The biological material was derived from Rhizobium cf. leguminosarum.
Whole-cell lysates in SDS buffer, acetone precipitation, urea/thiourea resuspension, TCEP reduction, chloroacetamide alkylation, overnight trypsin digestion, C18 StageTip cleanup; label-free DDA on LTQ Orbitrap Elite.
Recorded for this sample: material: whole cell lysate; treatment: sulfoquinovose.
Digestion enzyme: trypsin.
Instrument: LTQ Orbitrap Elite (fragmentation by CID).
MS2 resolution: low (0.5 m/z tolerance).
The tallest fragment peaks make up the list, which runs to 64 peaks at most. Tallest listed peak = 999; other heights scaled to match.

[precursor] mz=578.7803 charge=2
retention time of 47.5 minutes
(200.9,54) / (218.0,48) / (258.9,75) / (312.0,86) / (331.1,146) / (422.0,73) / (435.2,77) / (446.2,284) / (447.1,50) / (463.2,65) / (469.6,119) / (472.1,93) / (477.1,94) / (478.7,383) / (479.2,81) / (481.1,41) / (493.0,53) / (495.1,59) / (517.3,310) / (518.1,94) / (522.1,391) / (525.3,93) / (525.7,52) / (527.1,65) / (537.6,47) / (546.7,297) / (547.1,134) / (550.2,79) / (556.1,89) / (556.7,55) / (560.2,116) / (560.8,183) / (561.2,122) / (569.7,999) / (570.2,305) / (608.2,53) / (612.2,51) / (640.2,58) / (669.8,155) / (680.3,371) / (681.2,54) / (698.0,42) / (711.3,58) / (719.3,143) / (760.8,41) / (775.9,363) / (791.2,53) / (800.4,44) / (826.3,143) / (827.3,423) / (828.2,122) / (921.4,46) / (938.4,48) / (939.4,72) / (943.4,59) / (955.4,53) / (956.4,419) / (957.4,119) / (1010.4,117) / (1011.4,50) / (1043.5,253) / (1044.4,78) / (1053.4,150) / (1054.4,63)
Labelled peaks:
218.0: y2
312.0: b3-H2O
331.1: y3
446.2: y4
447.1: y4 isotope
477.1: b4
478.7: y8^2
517.3: y5
518.1: y5 isotope
522.1: y9^2
569.7: prec-H2O^2
612.2: a5
640.2: b5
680.3: y6
681.2: y6 isotope
711.3: b6
826.3: b7
827.3: y7
828.2: y7 isotope
921.4: b8-H2O
938.4: y8-H2O
956.4: y8
957.4: y8 isotope
1010.4: b9
1011.4: b9 isotope
1043.5: y9
1044.4: y9 isotope
Candidate sequences:
1. LSEM(ox)YADLAK: 0.99
PTMs: oxidation on M4
Chemical formula: C50H81N11O18S
Calculated mass: 1155.5482 Da
Precursor error: -1.8 ppm